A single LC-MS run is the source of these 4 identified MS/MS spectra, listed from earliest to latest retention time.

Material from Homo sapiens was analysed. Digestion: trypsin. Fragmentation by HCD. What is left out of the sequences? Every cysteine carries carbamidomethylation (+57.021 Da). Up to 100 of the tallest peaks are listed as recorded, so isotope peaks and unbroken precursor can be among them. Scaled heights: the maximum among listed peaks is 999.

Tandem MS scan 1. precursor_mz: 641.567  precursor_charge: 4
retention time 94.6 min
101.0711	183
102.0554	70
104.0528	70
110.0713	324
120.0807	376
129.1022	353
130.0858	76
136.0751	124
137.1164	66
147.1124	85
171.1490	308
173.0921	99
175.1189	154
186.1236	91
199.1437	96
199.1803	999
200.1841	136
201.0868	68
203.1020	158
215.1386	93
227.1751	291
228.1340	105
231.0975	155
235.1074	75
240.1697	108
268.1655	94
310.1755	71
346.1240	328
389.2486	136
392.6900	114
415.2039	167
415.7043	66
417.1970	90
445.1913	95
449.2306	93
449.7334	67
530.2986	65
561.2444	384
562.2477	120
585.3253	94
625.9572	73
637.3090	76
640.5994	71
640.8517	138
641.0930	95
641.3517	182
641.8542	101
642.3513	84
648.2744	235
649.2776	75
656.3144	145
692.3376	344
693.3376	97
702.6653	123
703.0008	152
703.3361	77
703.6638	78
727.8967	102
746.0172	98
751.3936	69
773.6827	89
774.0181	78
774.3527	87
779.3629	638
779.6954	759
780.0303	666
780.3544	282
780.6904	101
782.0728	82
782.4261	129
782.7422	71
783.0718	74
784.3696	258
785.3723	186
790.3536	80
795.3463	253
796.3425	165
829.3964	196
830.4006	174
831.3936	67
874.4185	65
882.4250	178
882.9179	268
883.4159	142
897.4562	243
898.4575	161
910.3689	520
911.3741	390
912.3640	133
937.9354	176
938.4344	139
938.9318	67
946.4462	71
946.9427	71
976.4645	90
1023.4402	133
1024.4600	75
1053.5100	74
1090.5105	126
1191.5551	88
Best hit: LITEDVQGKNCLTNFHGMDLTR as its M+1 isotope
Estimated confidence: good, 90%
Next best: none in contention
Fragment annotation: 101.0711 = imm. Q | 102.0554 = imm. E | 104.0528 = imm. M | 110.0713 = imm. H | 120.0807 = imm. F | 175.1189 = y_1 | 186.1236 = y_3-H2O²⁺ | 199.1803 = a_2 | 200.1841 = a_2 isotope | 227.1751 = b_2 | 346.1240 = int TED | 389.2486 = y_3 | 415.2039 = y_7²⁺ | 415.7043 = y_7²⁺ isotope | 445.1913 = int TEDV | 692.3376 = y_6 | 693.3376 = y_6 isotope | 702.6653 = y_18³⁺ | 703.0008 = y_18³⁺ isotope | 703.3361 = y_18³⁺ 2nd isotope | 779.3629 = y_20³⁺ | 779.6954 = y_20³⁺ isotope | 780.0303 = y_20³⁺ 2nd isotope | 829.3964 = y_7 | 830.4006 = y_7 isotope | 882.4250 = y_15²⁺ | 937.9354 = y_16-NH3²⁺ | 938.4344 = y_16-NH3²⁺ isotope | 938.9318 = y_16-NH3²⁺ 2nd isotope | 946.4462 = y_16²⁺ | 946.9427 = y_16²⁺ isotope | 976.4645 = y_8 | 1090.5105 = y_9 | 1191.5551 = y_10

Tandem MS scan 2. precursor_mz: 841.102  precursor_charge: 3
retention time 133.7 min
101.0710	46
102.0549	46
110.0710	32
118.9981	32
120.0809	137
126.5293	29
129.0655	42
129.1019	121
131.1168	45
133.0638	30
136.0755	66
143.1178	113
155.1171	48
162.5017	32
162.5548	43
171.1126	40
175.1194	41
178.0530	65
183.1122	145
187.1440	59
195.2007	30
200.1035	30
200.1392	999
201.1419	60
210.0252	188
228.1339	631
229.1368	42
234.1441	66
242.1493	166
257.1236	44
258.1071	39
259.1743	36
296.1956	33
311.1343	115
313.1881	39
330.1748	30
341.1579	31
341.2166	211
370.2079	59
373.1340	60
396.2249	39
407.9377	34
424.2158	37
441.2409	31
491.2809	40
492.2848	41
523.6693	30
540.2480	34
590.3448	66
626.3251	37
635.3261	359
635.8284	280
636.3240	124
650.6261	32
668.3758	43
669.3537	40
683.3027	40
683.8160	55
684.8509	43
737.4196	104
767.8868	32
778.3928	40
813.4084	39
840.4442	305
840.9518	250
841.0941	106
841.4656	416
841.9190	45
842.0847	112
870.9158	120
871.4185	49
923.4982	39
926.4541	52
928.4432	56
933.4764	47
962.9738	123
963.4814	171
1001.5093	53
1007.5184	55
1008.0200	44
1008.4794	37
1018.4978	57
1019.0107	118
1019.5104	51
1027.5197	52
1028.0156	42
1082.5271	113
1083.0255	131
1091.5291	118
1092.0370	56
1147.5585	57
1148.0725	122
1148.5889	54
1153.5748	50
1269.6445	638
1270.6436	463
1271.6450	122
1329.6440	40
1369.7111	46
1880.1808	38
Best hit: NIIQQAIDAGEVPSYNAFVKESK
Estimated confidence: firm, 99%
Next best: none in contention
Fragment annotation: 101.0710 = imm. Q | 102.0549 = imm. E | 120.0809 = imm. F | 129.0655 = int AG | 129.1019 = y_1-H2O | 136.0755 = imm. Y | 200.1035 = int QA | 200.1392 = a_2 | 201.1419 = a_2 isotope | 228.1339 = b_2 | 229.1368 = b_2 isotope | 234.1441 = y_2 | 242.1493 = int IQ | 257.1236 = int QQ | 258.1071 = int AGE | 313.1881 = int QAI | 341.2166 = b_3 | 370.2079 = int IQQ | 373.1340 = int DAGE | 396.2249 = y_7-NH3²⁺ | 441.2409 = int IQQA | 491.2809 = y_4 | 590.3448 = y_5 | 626.3251 = y_11-H2O²⁺ | 635.3261 = y_11²⁺ | 635.8284 = y_11²⁺ isotope | 636.3240 = y_11²⁺ 2nd isotope | 668.3758 = b_6 | 684.8509 = y_12²⁺ | 737.4196 = y_6 | 813.4084 = y_15²⁺ | 841.0941 = p³⁺ | 870.9158 = y_16²⁺ | 871.4185 = y_16²⁺ isotope | 962.9738 = y_18²⁺ | 963.4814 = y_18²⁺ isotope | 1007.5184 = b_10-NH3 | 1018.4978 = y_19-NH3²⁺ | 1082.5271 = y_20-NH3²⁺ | 1083.0255 = y_20-NH3²⁺ isotope | 1153.5748 = b_11 | 1269.6445 = y_11 | 1270.6436 = y_11 isotope | 1271.6450 = y_11 2nd isotope

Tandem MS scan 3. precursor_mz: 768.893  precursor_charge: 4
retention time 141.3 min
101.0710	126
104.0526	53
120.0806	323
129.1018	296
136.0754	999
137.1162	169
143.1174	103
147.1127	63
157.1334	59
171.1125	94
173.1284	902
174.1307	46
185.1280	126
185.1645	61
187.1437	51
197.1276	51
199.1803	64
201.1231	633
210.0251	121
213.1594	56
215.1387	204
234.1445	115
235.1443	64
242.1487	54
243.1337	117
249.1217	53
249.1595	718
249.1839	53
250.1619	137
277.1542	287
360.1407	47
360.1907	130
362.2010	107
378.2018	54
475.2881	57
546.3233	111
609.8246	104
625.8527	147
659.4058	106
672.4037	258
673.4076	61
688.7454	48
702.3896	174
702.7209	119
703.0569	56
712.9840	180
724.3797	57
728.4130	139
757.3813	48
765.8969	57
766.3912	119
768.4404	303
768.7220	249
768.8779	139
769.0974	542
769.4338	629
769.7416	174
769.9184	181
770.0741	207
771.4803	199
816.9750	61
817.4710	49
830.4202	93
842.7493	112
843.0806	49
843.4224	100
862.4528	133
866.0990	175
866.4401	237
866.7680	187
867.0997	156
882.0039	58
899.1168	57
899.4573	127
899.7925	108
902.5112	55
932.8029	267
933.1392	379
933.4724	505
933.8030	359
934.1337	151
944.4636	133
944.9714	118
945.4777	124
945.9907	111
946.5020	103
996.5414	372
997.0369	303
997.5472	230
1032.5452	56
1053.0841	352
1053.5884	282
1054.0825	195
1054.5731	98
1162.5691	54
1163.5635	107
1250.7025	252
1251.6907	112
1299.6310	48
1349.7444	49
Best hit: YLTVATVFRGPMSMKEVDEQMLAIQSK
Estimated confidence: good, 90%
Next best: none in contention
Fragment annotation: 101.0710 = imm. Q | 104.0526 = imm. M | 120.0806 = imm. F | 129.1018 = y_1-H2O | 136.0754 = imm. Y | 147.1127 = y_1 | 234.1445 = y_2 | 249.1595 = a_2 | 250.1619 = a_2 isotope | 277.1542 = b_2 | 360.1907 = b_3-H2O | 362.2010 = y_3 | 378.2018 = b_3 | 475.2881 = y_4 | 546.3233 = y_5 | 659.4058 = y_6 | 866.0990 = y_23³⁺ | 866.4401 = y_23³⁺ isotope | 866.7680 = y_23³⁺ 2nd isotope | 867.0997 = y_23³⁺ 3rd isotope | 899.1168 = y_24³⁺ | 899.4573 = y_24³⁺ isotope | 899.7925 = y_24³⁺ 2nd isotope | 932.8029 = y_25³⁺ | 933.1392 = y_25³⁺ isotope | 933.4724 = y_25³⁺ 2nd isotope | 933.8030 = y_25³⁺ 3rd isotope | 1162.5691 = y_10 | 1299.6310 = b_23²⁺

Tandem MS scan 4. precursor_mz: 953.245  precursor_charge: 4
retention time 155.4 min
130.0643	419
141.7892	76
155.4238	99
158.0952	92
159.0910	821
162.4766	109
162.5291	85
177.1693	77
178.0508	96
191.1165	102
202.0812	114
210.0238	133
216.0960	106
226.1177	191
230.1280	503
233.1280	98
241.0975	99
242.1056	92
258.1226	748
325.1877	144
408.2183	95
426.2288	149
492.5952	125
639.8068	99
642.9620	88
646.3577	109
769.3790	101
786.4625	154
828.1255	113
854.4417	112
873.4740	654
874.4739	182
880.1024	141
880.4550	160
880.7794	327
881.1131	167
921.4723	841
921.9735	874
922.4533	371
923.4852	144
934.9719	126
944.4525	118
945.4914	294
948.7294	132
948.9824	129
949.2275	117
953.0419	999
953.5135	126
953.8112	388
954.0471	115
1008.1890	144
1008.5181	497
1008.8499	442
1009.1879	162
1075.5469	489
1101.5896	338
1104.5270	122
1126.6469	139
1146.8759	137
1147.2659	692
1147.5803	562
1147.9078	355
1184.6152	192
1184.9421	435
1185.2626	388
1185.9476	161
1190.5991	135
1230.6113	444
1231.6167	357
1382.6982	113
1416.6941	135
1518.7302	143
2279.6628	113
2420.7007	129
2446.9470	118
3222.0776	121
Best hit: WALSQSNPSALRETVVEVPQVTWEDIGGLEDVKR as its M+1 isotope
Estimated confidence: good, 90%
Next best: none in contention
Fragment annotation: 158.0952 = y_1-NH3 | 159.0910 = imm. W | 230.1280 = a_2 | 258.1226 = b_2 | 325.1877 = int VPQ | 646.3577 = y_5 | 873.4740 = y_8 | 874.4739 = y_8 isotope | 921.4723 = y_16²⁺ | 921.9735 = y_16²⁺ isotope | 934.9719 = b_17²⁺ | 948.7294 = p-NH3⁴⁺ | 948.9824 = p-NH3⁴⁺ isotope | 949.2275 = p-NH3⁴⁺ 2nd isotope | 1008.1890 = y_27³⁺ | 1008.5181 = y_27³⁺ isotope | 1008.8499 = y_27³⁺ 2nd isotope | 1009.1879 = y_27³⁺ 3rd isotope | 1101.5896 = y_10 | 1184.6152 = y_32³⁺ | 1184.9421 = y_32³⁺ isotope | 1230.6113 = y_11 | 1231.6167 = y_11 isotope | 1416.6941 = y_12